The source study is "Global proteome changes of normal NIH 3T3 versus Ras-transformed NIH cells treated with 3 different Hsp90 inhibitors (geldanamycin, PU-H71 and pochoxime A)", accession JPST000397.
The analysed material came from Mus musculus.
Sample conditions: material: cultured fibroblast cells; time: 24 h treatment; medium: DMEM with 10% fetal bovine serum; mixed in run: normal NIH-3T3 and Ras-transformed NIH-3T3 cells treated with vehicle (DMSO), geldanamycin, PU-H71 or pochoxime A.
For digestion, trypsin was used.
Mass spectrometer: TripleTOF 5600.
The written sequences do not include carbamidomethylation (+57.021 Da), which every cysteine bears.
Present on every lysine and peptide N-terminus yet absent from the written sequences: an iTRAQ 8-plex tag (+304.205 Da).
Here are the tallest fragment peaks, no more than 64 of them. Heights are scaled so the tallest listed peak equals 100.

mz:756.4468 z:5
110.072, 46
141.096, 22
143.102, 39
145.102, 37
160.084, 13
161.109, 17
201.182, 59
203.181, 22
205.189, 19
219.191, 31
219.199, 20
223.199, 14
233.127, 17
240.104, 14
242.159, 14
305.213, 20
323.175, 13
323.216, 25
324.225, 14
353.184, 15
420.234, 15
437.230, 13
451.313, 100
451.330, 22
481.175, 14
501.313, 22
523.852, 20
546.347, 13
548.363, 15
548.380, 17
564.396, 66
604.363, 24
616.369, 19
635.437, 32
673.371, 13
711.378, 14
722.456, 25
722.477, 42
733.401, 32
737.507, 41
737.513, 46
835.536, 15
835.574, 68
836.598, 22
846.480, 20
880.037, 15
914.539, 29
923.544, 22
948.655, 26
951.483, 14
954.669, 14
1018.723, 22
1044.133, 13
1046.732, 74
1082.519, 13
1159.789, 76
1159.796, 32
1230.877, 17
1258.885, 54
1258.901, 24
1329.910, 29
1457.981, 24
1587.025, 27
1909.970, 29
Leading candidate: KVPILVAQEGDSLQQLNDSSVIISALK (confidence 99%)
Formula: C147[13C]21H289N42[15N]3O51 | Monoisotopic mass: 3777.2020 Da | Mass error: -1.2 ppm | Backbone bonds with an ion: 17 of 26 | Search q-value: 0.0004 | Protein's organism: Mus musculus | Precursor neutral mass: 3777.198 Da | Residues the ladder does not order: P3-I4, G10-D11, L13-Q14, Q15-V21
Ions assigned:
whole tag: 305.213
y1: 451.313
y2: 564.396
y3: 635.437
y4: 722.477
b1: 737.513
y5: 835.574
b2: 836.598
y13++: 846.480
b11++: 880.037
b12-H2O++: 914.539
b12++: 923.544
y6: 948.655
a4: 1018.723
b14++: 1044.133
b4: 1046.732
b5: 1159.796
a6: 1230.877
b6: 1258.885
b7: 1329.910
b8: 1457.981
b9: 1587.025